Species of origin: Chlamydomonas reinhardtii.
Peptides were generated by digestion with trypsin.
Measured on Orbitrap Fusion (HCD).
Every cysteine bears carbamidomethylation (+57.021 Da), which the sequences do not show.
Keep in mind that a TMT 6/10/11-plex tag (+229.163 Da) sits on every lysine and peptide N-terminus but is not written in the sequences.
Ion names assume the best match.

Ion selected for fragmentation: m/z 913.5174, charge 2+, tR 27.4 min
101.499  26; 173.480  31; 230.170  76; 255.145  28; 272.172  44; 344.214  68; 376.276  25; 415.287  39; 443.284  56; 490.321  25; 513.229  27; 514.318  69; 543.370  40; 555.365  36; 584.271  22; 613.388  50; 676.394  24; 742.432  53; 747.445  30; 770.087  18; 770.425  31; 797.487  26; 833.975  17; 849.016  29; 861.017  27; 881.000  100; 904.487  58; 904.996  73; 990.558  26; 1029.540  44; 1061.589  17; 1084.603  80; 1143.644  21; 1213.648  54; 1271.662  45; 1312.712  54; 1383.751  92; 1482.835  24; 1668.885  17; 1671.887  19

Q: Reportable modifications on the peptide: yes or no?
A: Negative.

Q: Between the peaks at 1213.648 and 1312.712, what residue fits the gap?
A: With a residue mass of 99.068, valine (V) matches the gap of 99.064.

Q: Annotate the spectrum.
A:
230.170: tag ion
255.145: y2-NH3
272.172: y2
344.214: b1
415.287: a2
443.284: b2
514.318: b3
555.365: y5
613.388: b4
742.432: b5
797.487: y7
904.996: precursor-NH3^2+
1029.540: b8
1084.603: y10
1213.648: y11
1271.662: b10
1312.712: y12
1383.751: y13
1482.835: y14

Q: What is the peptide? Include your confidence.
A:
* NVAVEGTELEIAVPR | 0.99

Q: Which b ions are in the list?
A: b1, b2, b3, b4, b5, b8 and b10.

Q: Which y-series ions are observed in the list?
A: y2, y5, y7, y10, y11, y12, y13 and y14.

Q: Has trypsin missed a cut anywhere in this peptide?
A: It has none.